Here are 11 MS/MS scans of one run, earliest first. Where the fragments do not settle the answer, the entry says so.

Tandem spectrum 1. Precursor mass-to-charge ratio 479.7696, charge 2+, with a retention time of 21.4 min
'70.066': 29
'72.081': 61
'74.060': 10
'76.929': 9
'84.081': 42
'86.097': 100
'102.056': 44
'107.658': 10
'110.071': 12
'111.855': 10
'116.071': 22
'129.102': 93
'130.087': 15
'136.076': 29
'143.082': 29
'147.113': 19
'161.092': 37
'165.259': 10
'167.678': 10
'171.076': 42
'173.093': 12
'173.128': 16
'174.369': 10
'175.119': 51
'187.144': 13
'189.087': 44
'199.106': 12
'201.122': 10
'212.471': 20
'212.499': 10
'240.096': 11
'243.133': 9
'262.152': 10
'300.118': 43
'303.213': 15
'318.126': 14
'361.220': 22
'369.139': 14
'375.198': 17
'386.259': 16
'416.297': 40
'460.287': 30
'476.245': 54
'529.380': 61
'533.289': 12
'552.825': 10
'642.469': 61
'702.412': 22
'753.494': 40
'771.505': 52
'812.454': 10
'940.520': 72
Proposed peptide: TSEPQLKR, probability 0.45; else QQEIVVSR, probability 0.30
Another sequence also explains some of the peaks.
Peaks accounted for for the leading candidate: [(86.097, "imm L/I"), (175.119, "y1"), (189.087, "b2"), (102.056, "imm E"), (300.118, "b3-H2O"), (171.076, "b2-H2O"), (84.081, "imm K-NH3"), (416.297, "y3"), (161.092, "a2"), (70.066, "imm P"), (303.213, "y2"), (318.126, "b3"), (74.060, "a1")]

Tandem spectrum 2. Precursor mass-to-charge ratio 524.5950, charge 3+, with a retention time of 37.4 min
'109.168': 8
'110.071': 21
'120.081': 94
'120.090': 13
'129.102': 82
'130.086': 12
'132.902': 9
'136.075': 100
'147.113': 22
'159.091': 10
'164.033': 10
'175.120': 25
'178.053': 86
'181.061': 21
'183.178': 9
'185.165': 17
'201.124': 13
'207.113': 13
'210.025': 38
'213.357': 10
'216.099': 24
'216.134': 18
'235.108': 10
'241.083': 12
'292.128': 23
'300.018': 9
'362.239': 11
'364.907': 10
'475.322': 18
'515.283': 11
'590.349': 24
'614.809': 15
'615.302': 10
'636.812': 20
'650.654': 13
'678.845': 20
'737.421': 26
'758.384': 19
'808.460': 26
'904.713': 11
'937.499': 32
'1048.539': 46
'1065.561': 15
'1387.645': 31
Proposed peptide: no confident match

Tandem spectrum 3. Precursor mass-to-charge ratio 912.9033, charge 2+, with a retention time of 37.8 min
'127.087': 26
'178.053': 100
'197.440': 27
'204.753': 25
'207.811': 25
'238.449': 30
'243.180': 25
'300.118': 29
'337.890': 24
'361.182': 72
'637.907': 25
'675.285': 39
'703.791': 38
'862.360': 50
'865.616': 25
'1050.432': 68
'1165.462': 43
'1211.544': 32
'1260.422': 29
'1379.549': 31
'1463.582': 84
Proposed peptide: ITFGGPSDSTGSNQDGER, probability 0.90
Peaks accounted for: [(1463.582, "y15"), (361.182, "y3"), (1050.432, "y10"), (862.360, "y8"), (1165.462, "y11"), (675.285, "y13^2"), (703.791, "y14^2"), (300.118, "internal PSD")]

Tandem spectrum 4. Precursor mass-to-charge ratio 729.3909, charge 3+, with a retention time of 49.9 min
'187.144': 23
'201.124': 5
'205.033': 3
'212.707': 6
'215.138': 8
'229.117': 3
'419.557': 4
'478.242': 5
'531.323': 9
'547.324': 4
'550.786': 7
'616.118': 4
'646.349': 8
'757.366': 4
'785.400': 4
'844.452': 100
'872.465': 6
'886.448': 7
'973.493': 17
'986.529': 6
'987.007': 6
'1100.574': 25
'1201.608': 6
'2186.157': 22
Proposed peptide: TLTGKEIEIDIEPTDKVER, probability 0.90
Peaks accounted for: [(844.452, "y7"), (1100.574, "b10"), (187.144, "a2"), (2186.157, "p"), (973.493, "y8"), (531.323, "y4"), (215.138, "b2"), (646.349, "y5"), (550.786, "b10^2"), (872.465, "b8"), (986.529, "y17^2"), (1201.608, "y10"), (478.242, "y8-H2O^2"), (201.124, "internal ID-CO"), (229.117, "internal ID")]

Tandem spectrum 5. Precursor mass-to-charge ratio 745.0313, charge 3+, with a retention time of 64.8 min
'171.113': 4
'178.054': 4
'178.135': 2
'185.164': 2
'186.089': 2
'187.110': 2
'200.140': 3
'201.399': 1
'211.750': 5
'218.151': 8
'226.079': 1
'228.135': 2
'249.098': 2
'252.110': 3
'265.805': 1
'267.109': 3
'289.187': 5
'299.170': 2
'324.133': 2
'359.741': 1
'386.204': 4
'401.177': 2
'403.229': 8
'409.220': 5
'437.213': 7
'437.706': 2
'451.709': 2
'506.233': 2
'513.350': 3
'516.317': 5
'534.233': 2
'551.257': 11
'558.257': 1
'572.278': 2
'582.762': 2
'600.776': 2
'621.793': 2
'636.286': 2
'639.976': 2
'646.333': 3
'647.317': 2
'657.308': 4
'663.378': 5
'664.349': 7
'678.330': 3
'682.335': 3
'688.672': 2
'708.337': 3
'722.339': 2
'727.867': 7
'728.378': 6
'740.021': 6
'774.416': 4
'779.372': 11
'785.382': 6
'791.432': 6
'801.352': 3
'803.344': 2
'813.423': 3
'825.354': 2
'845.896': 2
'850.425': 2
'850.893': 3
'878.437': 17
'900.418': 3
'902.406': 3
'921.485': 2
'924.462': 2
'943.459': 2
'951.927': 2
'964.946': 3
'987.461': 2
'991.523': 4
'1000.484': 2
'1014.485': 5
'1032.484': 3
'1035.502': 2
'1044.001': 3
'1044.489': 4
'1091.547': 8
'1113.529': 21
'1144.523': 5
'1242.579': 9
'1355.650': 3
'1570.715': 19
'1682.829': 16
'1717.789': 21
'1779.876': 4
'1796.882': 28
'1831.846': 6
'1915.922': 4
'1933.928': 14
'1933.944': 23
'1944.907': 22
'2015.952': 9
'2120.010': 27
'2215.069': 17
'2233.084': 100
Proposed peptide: ISSSFWIGLSYTLSDENWK, probability 0.60
Peaks accounted for: [(2233.084, "p"), (2120.010, "y18"), (878.437, "b8"), (1242.579, "y10"), (2015.952, "y17-NH3"), (437.213, "y7-H2O^2"), (991.523, "b9"), (708.337, "b6"), (678.330, "y11^2"), (964.946, "y16-NH3^2"), (1355.650, "y11"), (437.706, "y7-NH3^2"), (621.793, "y10^2"), (558.257, "y4-H2O")]

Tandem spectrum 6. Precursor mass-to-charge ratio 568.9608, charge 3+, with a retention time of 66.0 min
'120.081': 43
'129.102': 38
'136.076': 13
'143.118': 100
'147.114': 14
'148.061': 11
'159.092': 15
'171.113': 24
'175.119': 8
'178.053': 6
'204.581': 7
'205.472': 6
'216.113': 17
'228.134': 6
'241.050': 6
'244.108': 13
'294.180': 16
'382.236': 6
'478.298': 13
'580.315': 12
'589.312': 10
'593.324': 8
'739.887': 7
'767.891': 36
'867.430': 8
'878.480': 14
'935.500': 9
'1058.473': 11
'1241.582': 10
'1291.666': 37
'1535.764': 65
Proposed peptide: AVGWNELEGRDAIFK, probability 0.99
Peaks accounted for: [(143.118, "a2"), (120.081, "imm F"), (129.102, "y1-H2O"), (1291.666, "y11"), (767.891, "y13^2"), (171.113, "b2"), (216.113, "internal GW-CO"), (294.180, "y2"), (159.092, "imm W"), (147.114, "y1"), (244.108, "internal GW"), (478.298, "y4"), (580.315, "y10-H2O^2"), (589.312, "y10^2"), (935.500, "y8"), (593.324, "y5"), (228.134, "b3")]

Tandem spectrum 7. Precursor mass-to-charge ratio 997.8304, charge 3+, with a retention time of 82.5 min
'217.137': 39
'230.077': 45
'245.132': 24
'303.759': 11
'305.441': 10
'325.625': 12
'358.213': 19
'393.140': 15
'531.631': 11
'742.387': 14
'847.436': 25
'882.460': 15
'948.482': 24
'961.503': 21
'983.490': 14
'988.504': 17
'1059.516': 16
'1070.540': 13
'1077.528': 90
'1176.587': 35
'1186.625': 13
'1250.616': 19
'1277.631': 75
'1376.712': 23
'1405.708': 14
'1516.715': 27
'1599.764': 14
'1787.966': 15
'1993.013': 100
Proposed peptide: MLLADQGQSWKEEVVTVETWQEGSLK, probability 0.90
Peaks accounted for: [(1077.528, "y9"), (1277.631, "y11"), (217.137, "a2"), (1176.587, "y10"), (1516.715, "b13"), (847.436, "y7"), (948.482, "y8"), (245.132, "b2"), (1376.712, "y12"), (358.213, "b3"), (1059.516, "y9-H2O")]

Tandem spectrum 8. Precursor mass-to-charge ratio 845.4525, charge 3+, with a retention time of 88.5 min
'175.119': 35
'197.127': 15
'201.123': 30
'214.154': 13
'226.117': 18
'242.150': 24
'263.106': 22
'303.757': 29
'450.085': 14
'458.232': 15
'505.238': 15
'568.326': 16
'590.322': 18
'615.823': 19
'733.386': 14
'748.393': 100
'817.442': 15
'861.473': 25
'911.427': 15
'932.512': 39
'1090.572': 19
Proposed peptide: QIELQFTIGEAITSAAIGTSSVAAR, probability 0.90
Peaks accounted for: [(748.393, "y8"), (932.512, "y10"), (175.119, "y1"), (861.473, "y9"), (242.150, "b2"), (1090.572, "y12"), (590.322, "y6"), (214.154, "a2")]

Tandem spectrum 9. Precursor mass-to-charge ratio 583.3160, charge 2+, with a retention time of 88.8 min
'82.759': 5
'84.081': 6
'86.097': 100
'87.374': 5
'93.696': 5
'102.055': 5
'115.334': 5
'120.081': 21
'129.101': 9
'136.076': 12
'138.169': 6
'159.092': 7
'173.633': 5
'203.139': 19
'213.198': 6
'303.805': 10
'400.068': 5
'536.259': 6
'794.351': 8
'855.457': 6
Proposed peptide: KVDYSWIAAL, probability 0.60
Peaks accounted for: [(86.097, "imm L/I"), (203.139, "y2"), (136.076, "imm Y"), (159.092, "imm W"), (84.081, "imm K-NH3")]

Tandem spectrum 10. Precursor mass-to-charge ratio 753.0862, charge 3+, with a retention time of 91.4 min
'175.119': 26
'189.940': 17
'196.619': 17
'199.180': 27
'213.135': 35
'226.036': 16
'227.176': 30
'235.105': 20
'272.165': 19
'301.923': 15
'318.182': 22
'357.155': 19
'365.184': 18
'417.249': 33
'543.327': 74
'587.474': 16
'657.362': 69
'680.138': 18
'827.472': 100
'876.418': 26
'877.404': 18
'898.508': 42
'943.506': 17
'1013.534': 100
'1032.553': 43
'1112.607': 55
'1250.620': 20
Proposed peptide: LLLEVTYEAIVDAGINPASIR, probability 0.90
Peaks accounted for: [(827.472, "y8"), (1013.534, "y10"), (543.327, "y5"), (657.362, "y6"), (1112.607, "y11"), (1032.553, "b9"), (898.508, "y9"), (227.176, "b2"), (199.180, "a2"), (175.119, "y1"), (272.165, "y5^2"), (943.506, "b8-H2O")]

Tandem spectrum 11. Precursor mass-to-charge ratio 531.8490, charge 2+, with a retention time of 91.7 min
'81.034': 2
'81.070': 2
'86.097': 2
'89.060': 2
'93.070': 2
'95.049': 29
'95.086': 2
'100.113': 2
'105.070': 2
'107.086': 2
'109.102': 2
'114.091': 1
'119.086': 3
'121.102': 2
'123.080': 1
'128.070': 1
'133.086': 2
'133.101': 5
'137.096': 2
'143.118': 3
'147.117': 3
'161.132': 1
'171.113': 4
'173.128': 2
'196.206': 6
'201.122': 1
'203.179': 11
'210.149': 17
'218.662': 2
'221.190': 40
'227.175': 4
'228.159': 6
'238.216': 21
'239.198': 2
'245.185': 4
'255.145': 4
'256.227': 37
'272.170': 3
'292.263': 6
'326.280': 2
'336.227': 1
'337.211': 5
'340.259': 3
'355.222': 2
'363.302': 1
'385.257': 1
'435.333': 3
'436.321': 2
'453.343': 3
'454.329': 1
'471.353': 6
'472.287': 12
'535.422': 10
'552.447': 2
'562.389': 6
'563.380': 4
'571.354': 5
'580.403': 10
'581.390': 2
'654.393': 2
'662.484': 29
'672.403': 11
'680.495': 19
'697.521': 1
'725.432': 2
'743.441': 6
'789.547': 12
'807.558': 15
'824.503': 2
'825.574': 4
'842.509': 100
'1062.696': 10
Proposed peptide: KKPRAPLPR, probability 0.90
Peaks accounted for: [(1062.696, "p"), (563.380, "b5-H2O"), (255.145, "y2-NH3"), (272.170, "y2"), (86.097, "imm L/I"), (355.222, "y6^2"), (581.390, "b5"), (385.257, "y3")]

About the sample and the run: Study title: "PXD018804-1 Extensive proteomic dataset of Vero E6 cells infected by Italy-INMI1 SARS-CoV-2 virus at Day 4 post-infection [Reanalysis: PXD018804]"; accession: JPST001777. Proteomic profiling of Vero E6 cells infected with the SARS-CoV-2 isolate Italy-INMI1, aimed at defining viral peptides suitable for detection. Cells were harvested 4 days after infection at a multiplicity of infection of 0.01. Digestion was done with trypsin. Acquisition was done on Q Exactive HF.